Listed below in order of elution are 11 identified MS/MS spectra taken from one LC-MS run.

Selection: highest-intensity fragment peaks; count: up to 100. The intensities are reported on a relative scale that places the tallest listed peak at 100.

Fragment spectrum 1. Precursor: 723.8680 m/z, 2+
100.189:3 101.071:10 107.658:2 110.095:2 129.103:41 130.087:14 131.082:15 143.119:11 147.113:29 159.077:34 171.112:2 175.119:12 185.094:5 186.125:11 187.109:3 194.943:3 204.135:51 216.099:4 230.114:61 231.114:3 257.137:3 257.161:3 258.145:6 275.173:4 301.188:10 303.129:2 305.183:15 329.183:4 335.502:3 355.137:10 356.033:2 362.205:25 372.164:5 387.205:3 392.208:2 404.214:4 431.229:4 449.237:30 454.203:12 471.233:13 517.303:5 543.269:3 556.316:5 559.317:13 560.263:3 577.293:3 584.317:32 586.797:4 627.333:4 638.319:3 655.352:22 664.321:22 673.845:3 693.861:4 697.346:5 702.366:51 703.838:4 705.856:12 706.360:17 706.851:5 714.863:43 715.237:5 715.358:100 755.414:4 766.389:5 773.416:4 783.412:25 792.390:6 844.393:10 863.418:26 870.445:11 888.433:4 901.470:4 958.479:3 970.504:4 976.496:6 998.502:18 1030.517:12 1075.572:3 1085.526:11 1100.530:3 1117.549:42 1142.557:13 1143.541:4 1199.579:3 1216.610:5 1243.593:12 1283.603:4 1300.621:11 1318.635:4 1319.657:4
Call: [Carbamyl]-GRDVIAQSQSGTGK, high
Theoretical neutral mass: 1445.7223 Da
Protein's organism: Homo sapiens
Fragment assignments: 101.071 = imm. Q; 129.103 = y1-H2O; 130.087 = y1-NH3; 131.082 = GT-CO internal; 147.113 = y1; 159.077 = GT internal; 186.125 = y2-H2O; 187.109 = y2-NH3; 204.135 = y2; 216.099 = QS internal; 257.137 = b2; 303.129 = SQS internal; 305.183 = y3; 355.137 = b3-NH3; 362.205 = y4; 372.164 = b3; 392.208 = b7++; 431.229 = y5-H2O; 449.237 = y5; 454.203 = b4-NH3; 471.233 = b4; 543.269 = b10++; 560.263 = y6-NH3; 577.293 = y6; 584.317 = b5; 586.797 = y12-H2O++; 638.319 = b6-NH3; 655.352 = b6; 664.321 = y7; 673.845 = y13++; 714.863 = prec-H2O++; 715.358 = prec-NH3++; 755.414 = a7; 766.389 = b7-NH3; 783.412 = b7; 792.390 = y8; 863.418 = y9; 870.445 = b8; 958.479 = y10-H2O; 970.504 = a9; 976.496 = y10; 998.502 = b9; 1075.572 = y11; 1085.526 = b10; 1142.557 = b11; 1243.593 = b12; 1283.603 = b13-NH3; 1300.621 = b13

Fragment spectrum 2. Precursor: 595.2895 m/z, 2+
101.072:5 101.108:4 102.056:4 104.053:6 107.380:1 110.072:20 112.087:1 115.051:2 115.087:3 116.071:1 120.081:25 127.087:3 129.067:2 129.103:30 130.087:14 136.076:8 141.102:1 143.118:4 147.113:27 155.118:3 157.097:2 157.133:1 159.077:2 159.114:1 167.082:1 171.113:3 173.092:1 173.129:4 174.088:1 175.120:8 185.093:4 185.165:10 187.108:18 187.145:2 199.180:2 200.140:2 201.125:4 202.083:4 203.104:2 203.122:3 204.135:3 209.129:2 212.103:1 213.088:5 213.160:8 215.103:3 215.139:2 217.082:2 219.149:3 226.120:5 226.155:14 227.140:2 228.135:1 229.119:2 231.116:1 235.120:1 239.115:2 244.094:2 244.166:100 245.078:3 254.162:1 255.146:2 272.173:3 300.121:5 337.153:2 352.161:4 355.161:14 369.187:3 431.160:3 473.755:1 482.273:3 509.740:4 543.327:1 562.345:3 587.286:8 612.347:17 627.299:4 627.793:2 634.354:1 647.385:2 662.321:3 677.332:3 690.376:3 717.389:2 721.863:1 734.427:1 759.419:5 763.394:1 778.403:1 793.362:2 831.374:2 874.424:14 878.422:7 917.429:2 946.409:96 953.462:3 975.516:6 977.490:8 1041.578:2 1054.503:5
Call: [Gln->pyro-Glu]-QTSMFPRDPK, high
Theoretical neutral mass: 1188.5597 Da
Protein's organism: Homo sapiens
Fragment assignments: 101.072 = imm. Q; 101.108 = imm. K; 104.053 = imm. M; 112.087 = imm. R-NH3; 120.081 = imm. F; 129.103 = y1-H2O; 130.087 = y1-NH3; 147.113 = y1; 185.093 = a2; 213.088 = b2; 226.155 = y2-H2O; 227.140 = y2-NH3; 244.166 = y2; 254.162 = PR internal; 300.121 = b3; 369.187 = PRD internal; 431.160 = b4; 612.347 = y5; 759.419 = y6; 946.409 = b8; 977.490 = y8

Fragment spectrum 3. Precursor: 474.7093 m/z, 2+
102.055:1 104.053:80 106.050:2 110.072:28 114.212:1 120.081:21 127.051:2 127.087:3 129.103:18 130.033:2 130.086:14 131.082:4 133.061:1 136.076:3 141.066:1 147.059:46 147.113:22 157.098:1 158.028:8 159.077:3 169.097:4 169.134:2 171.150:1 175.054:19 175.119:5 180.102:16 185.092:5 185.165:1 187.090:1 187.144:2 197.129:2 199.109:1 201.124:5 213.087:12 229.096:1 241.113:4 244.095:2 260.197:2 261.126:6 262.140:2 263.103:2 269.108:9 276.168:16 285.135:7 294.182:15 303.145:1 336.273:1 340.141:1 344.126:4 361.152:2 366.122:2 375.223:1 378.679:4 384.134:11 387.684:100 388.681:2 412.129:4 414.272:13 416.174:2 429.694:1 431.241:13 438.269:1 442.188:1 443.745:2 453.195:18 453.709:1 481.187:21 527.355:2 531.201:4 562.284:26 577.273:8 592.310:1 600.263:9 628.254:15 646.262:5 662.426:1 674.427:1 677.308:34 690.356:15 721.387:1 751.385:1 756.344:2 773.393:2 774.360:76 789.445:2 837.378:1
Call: [Carbamyl]-MPDMHFK, high
Theoretical neutral mass: 947.3993 Da
Protein's organism: Homo sapiens
Fragment assignments: 104.053 = imm. M; 110.072 = imm. H; 120.081 = imm. F; 129.103 = y1-H2O; 130.086 = y1-NH3; 147.059 = a1; 147.113 = y1; 175.054 = b1; 185.092 = PD-CO internal; 213.087 = PD internal; 241.113 = MH-CO internal; 269.108 = MH internal; 285.135 = HF internal; 294.182 = y2; 344.126 = PDM internal; 378.679 = y6-H2O++; 384.134 = DMH internal; 387.684 = y6++; 416.174 = MHF internal; 431.241 = y3; 481.187 = PDMH internal; 531.201 = DMHF internal; 562.284 = y4; 628.254 = PDMHF internal; 677.308 = y5; 756.344 = y6-H2O; 774.360 = y6

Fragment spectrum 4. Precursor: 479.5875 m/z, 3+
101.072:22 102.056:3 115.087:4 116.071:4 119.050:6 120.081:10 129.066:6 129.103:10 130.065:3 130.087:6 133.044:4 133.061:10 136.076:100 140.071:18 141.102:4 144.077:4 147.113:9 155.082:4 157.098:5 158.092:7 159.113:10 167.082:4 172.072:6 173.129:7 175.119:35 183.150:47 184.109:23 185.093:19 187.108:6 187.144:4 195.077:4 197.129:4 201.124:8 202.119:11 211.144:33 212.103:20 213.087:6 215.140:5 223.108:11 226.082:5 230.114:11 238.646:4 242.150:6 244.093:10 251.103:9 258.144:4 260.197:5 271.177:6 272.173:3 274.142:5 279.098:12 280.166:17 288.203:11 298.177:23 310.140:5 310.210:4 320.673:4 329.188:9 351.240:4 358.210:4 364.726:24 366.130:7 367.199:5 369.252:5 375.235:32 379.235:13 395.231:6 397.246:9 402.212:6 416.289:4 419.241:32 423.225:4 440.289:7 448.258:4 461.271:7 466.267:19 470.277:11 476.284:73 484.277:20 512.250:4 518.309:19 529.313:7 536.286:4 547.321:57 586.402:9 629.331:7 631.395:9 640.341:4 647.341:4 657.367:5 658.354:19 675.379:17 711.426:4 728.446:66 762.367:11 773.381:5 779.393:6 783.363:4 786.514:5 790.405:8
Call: PLSVSYDQATSLR, high
Theoretical neutral mass: 1435.7307 Da
Protein's organism: Homo sapiens
Fragment assignments: 101.072 = imm. Q; 136.076 = imm. Y; 158.092 = y1-NH3; 159.113 = SV-CO internal; 173.129 = LS-CO internal; 175.119 = y1; 183.150 = a2; 187.108 = SV internal; 201.124 = LS internal; 211.144 = b2; 223.108 = SY-CO internal; 238.646 = y4++; 244.093 = DQ internal; 251.103 = SY internal; 271.177 = y2-NH3; 274.142 = SVS internal; 279.098 = YD internal; 280.166 = b3-H2O; 288.203 = y2; 298.177 = b3; 329.188 = y6-H2O++; 358.210 = y3-NH3; 366.130 = SYD internal; 369.252 = a4; 375.235 = y3; 379.235 = b4-H2O; 397.246 = b4; 466.267 = b5-H2O; 476.284 = y4; 484.277 = b5; 529.313 = y5-H2O; 547.321 = y5; 629.331 = b6-H2O; 647.341 = b6; 657.367 = y6-H2O; 658.354 = y6-NH3; 675.379 = y6; 762.367 = b7; 773.381 = y7-NH3; 790.405 = y7

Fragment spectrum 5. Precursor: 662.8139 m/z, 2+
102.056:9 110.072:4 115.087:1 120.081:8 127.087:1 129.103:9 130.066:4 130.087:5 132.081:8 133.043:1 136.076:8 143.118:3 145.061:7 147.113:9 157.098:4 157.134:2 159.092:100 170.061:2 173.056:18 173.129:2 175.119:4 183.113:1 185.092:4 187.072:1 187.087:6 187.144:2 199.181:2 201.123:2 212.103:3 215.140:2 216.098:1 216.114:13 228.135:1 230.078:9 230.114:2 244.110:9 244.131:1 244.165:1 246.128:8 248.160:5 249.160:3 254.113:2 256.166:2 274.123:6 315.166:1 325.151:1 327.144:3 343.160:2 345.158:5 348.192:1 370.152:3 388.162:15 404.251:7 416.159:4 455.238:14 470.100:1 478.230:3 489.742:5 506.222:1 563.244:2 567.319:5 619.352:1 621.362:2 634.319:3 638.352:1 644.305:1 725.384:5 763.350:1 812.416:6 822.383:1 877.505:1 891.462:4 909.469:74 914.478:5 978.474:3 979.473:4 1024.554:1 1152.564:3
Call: [Carbamyl]-EGWPSSAYGVTK, high
Theoretical neutral mass: 1323.6095 Da
Protein's organism: Homo sapiens
Fragment assignments: 102.056 = imm. E; 129.103 = y1-H2O; 130.087 = y1-NH3; 136.076 = imm. Y; 145.061 = a1; 147.113 = y1; 157.098 = GV internal; 159.092 = imm. W; 173.056 = b1; 173.129 = VT-CO internal; 183.113 = VT-H2O internal; 185.092 = PS internal; 201.123 = VT internal; 216.114 = GW-CO internal; 230.078 = b2; 244.110 = GW internal; 248.160 = y2; 343.160 = PSSA internal; 388.162 = a3; 404.251 = y4; 416.159 = b3; 455.238 = y9++; 506.222 = PSSAY internal; 563.244 = PSSAYG internal; 567.319 = y5; 638.352 = y6; 725.384 = y7; 812.416 = y8; 891.462 = y9-H2O; 909.469 = y9; 1152.564 = y11

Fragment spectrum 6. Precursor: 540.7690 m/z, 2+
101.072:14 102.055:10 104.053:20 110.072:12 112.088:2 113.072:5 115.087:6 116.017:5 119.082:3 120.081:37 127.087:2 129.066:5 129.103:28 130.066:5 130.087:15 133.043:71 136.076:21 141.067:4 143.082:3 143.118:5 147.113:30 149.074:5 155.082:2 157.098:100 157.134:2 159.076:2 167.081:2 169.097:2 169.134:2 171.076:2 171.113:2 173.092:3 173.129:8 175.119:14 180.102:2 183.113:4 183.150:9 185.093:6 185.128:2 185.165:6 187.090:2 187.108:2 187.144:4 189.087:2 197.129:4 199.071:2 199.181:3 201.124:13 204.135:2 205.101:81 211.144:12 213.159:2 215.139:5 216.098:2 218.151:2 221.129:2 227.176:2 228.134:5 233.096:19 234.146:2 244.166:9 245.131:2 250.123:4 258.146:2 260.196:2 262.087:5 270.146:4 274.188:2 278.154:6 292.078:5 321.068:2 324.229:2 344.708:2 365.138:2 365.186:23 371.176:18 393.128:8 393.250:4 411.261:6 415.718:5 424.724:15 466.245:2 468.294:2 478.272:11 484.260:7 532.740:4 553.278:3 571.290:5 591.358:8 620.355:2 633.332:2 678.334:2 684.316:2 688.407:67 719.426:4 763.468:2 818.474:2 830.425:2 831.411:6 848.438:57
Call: TMC[Carbamidomethyl]PLLSMK, high
Theoretical neutral mass: 1079.5177 Da
Protein's organism: Homo sapiens
Fragment assignments: 104.053 = imm. M; 129.103 = y1-H2O; 130.087 = y1-NH3; 133.043 = imm. C(cam); 147.113 = y1; 205.101 = a2; 233.096 = b2; 278.154 = y2; 324.229 = PLL internal; 344.708 = y6++; 365.186 = y3; 371.176 = C[Carbamidomethyl]PL internal; 393.128 = b3; 411.261 = PLLS internal; 415.718 = y7-H2O++; 424.724 = y7++; 478.272 = y4; 484.260 = C[Carbamidomethyl]PLL internal; 591.358 = y5; 688.407 = y6; 830.425 = y7-H2O; 831.411 = y7-NH3; 848.438 = y7

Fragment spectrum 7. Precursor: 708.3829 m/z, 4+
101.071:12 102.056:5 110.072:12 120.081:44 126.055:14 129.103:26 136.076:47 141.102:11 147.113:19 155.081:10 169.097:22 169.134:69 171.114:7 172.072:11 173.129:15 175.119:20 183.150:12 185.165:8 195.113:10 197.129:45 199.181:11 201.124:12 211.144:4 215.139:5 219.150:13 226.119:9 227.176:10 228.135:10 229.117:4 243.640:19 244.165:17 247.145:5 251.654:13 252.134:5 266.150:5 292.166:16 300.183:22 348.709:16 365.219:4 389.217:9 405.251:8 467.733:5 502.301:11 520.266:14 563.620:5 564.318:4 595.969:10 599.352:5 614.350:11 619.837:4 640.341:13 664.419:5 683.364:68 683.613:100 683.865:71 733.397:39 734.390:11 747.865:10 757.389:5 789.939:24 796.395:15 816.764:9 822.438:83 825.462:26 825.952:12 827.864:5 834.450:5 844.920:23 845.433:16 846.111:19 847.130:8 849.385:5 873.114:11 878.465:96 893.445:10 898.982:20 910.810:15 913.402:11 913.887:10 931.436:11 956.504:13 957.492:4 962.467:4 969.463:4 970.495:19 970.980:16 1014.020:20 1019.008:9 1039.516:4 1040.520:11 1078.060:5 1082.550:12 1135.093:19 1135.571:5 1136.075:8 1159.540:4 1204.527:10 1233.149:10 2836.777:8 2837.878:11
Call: VPPAPVNKDDFALVQRPGPGLSQEAAR picked at isotope +1, fairly high
Theoretical neutral mass: 2828.4933 Da
Protein's organism: Homo sapiens
Fragment assignments: 101.071 = imm. Q; 102.056 = imm. E; 120.081 = imm. F; 169.134 = a2; 175.119 = y1; 197.129 = b2; 252.134 = PGP internal; 266.150 = PPA internal; 365.219 = b4; 619.837 = y12++; 683.364 = y26++++; 683.613 = y26++++ isotope; 683.865 = y13++; 733.397 = y14++; 757.389 = y7-NH3; 789.939 = y15++; 822.438 = y23+++; 825.462 = y16++; 846.111 = y24+++; 878.465 = y25+++; 898.982 = y17++; 910.810 = y26+++; 956.504 = y18++; 1014.020 = y19++; 1078.060 = y20++; 1082.550 = y11; 1135.093 = y21++; 1233.149 = y23++

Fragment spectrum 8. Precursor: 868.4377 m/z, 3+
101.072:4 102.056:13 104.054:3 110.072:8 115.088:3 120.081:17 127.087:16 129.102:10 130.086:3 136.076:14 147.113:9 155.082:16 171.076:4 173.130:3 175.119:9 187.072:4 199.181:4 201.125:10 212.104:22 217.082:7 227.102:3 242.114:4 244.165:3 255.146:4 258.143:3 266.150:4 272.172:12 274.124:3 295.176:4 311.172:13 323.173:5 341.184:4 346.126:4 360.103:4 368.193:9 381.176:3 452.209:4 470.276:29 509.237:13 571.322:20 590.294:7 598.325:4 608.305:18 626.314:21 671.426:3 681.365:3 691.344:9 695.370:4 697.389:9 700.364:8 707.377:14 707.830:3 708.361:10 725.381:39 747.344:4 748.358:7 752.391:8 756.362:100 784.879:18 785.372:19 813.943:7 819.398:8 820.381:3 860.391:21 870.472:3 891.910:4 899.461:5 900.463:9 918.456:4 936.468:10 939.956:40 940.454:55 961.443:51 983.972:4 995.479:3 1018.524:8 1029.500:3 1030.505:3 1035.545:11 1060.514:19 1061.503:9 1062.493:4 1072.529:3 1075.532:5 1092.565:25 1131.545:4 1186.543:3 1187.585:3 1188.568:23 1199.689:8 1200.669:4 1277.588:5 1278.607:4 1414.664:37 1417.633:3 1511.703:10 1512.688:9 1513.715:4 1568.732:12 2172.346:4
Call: GPSVGEVVPNVGPPEGAVTC[Carbamidomethyl]ETPTPR, high
Theoretical neutral mass: 2602.2697 Da
Protein's organism: Homo sapiens
Fragment assignments: 102.056 = imm. E; 127.087 = a2; 155.082 = b2; 173.130 = VT-CO internal; 175.119 = y1; 187.072 = GE internal; 201.125 = VT internal; 212.104 = PN internal; 227.102 = PE internal; 242.114 = b3; 255.146 = y2-NH3; 272.172 = y2; 311.172 = VPN internal; 323.173 = b4-H2O; 341.184 = b4; 368.193 = PNVG internal; 381.176 = GPPE internal; 470.276 = y4; 509.237 = b6-H2O; 571.322 = y5; 598.325 = a7; 608.305 = b7-H2O; 626.314 = b7; 697.389 = a8; 700.364 = y6; 707.377 = b8-H2O; 707.830 = y13++; 725.381 = b8; 747.344 = y14-H2O++; 756.362 = y14++; 784.879 = y15++; 860.391 = y7; 918.456 = b10-H2O; 936.468 = b10; 939.956 = y18++; 940.454 = y18++ isotope; 961.443 = y8; 1018.524 = b11-NH3; 1030.505 = y20-NH3++; 1035.545 = b11; 1060.514 = y9; 1075.532 = b12-NH3; 1092.565 = b12; 1131.545 = y10; 1188.568 = y11; 1414.664 = y13; 1511.703 = y14; 1568.732 = y15

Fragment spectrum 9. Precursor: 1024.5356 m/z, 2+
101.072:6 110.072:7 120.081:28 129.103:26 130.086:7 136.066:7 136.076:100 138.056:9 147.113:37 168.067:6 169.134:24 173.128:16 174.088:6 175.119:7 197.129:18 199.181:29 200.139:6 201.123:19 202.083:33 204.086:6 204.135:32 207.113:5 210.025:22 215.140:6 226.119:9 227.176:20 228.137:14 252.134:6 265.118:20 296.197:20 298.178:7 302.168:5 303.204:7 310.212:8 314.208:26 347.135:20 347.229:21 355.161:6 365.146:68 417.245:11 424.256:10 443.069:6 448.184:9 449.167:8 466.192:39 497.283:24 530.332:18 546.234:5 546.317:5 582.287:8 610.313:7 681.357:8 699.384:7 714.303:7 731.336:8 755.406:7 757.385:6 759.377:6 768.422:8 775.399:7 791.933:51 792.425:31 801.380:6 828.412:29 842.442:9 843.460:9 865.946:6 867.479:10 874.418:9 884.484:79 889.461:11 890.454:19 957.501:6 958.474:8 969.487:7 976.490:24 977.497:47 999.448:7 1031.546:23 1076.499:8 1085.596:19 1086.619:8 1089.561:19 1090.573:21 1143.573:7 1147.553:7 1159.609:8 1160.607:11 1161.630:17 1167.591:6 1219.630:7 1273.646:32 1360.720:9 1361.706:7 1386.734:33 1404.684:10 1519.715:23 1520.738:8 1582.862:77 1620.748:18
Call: NSYTPVLNQFPQELNVGK, high
Theoretical neutral mass: 2047.0375 Da
Protein's organism: Homo sapiens
Fragment assignments: 101.072 = imm. Q; 120.081 = imm. F; 129.103 = y1-H2O; 130.086 = y1-NH3; 136.076 = imm. Y; 147.113 = y1; 169.134 = PV-CO internal; 174.088 = a2; 197.129 = PV internal; 202.083 = b2; 204.135 = y2; 226.119 = PQ internal; 265.118 = YT internal; 298.178 = TPV internal; 303.204 = y3; 310.212 = PVL internal; 347.135 = b3-H2O; 355.161 = PQE internal; 365.146 = b3; 417.245 = y4; 424.256 = PVLN internal; 448.184 = b4-H2O; 449.167 = b4-NH3; 466.192 = b4; 530.332 = y5; 582.287 = PQELN internal; 681.357 = PQELNV internal; 699.384 = PVLNQF internal; 757.385 = b7-H2O; 775.399 = b7; 791.933 = y14++; 842.442 = y15++; 884.484 = y8; 1031.546 = y9; 1147.553 = b10-NH3; 1159.609 = y10; 1160.607 = y10 isotope; 1273.646 = y11; 1386.734 = y12; 1582.862 = y14

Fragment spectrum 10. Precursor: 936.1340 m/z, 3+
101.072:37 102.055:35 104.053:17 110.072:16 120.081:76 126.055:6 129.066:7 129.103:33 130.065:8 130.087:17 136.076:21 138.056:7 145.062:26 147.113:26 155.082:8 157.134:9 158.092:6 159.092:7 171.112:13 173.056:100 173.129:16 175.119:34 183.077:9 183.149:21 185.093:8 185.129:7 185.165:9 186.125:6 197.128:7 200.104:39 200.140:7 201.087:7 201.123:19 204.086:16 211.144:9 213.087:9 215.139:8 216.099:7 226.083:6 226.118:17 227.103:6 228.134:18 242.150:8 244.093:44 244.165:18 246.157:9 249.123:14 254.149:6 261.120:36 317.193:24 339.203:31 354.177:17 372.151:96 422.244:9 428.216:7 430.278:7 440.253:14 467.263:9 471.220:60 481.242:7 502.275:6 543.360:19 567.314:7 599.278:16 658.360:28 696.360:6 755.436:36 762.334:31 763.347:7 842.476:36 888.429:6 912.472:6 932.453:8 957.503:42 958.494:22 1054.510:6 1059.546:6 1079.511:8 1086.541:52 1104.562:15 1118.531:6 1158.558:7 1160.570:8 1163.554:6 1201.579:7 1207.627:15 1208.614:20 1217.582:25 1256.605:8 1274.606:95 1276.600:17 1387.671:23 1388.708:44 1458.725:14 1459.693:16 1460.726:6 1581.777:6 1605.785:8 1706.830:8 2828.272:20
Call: [Carbamyl]-EAQVQYPLQTFAIGMEDSPDLLAAR, high
Theoretical neutral mass: 2805.3643 Da
Protein's organism: Homo sapiens
Fragment assignments: 101.072 = imm. Q; 102.055 = imm. E; 104.053 = imm. M; 120.081 = imm. F; 136.076 = imm. Y; 145.062 = a1; 157.134 = AI-CO internal; 158.092 = y1-NH3; 171.112 = IG internal; 173.056 = b1; 175.119 = y1; 183.149 = PL-CO internal; 185.093 = SP internal; 185.129 = AI internal; 200.104 = AQ internal; 200.140 = QV-CO internal; 211.144 = PL internal; 213.087 = PD internal; 216.099 = a2; 226.083 = b2-H2O; 228.134 = QV internal; 242.150 = LQ internal; 244.093 = b2; 246.157 = y2; 249.123 = TF internal; 317.193 = y3; 339.203 = PLQ internal; 372.151 = b3; 430.278 = y4; 440.253 = PLQT internal; 471.220 = b4; 543.360 = y5; 599.278 = b5; 755.436 = y7; 762.334 = b6; 842.476 = y8; 957.503 = y9; 1086.541 = y10; 1104.562 = y20++; 1201.579 = b10; 1217.582 = y11; 1256.605 = y12-H2O; 1274.606 = y12; 1387.671 = y13; 1458.725 = y14; 1605.785 = y15; 1706.830 = y16

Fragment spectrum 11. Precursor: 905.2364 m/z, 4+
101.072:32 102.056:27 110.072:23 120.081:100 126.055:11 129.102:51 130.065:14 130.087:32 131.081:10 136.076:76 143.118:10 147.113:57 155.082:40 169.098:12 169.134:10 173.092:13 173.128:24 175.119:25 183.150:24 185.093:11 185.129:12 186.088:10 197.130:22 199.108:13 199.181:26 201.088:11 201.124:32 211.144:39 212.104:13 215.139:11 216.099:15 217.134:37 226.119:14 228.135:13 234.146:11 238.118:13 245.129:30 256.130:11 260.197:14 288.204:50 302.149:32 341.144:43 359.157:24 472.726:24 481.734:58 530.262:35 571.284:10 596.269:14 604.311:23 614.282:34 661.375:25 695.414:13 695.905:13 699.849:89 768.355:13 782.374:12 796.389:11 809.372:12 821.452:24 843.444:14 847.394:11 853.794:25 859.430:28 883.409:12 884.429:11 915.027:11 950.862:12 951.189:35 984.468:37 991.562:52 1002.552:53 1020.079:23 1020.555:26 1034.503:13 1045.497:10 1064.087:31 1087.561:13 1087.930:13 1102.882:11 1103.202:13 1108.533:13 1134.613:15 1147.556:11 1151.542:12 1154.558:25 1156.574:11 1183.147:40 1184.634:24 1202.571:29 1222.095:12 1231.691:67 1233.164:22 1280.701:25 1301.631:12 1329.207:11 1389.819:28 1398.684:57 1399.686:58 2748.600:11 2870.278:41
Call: EAASPGTPGPPPPPPAASGPGPGAAAAPHLLAASILADLR, fairly high
Theoretical neutral mass: 3616.9002 Da
Protein's organism: Homo sapiens
Fragment assignments: 102.056 = a1; 110.072 = imm. H; 173.092 = a2; 175.119 = y1; 201.088 = b2; 212.104 = GPG internal; 216.099 = ASG internal; 226.119 = PGA internal; 238.118 = ASP-H2O internal; 256.130 = ASP internal; 288.204 = y2; 341.144 = b4-H2O; 359.157 = b4; 596.269 = b7-H2O; 614.282 = b7; 661.375 = y21+++; 695.414 = y13++; 768.355 = b9; 821.452 = y27+++; 847.394 = b10-H2O; 853.794 = y28+++; 950.862 = y31+++; 951.189 = y31+++ isotope; 991.562 = y21++; 1020.079 = y22++; 1134.613 = y25++; 1156.574 = b13; 1183.147 = y26++; 1231.691 = y27++; 1389.819 = y13

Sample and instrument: The origin of the sample is Homo sapiens. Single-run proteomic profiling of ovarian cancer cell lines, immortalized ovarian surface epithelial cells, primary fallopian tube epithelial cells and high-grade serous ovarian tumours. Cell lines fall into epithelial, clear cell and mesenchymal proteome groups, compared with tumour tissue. Recorded for this sample: material: cell line; strain: IGROV1CP. The sample was digested using trypsin. Note that fragmentation was by HCD.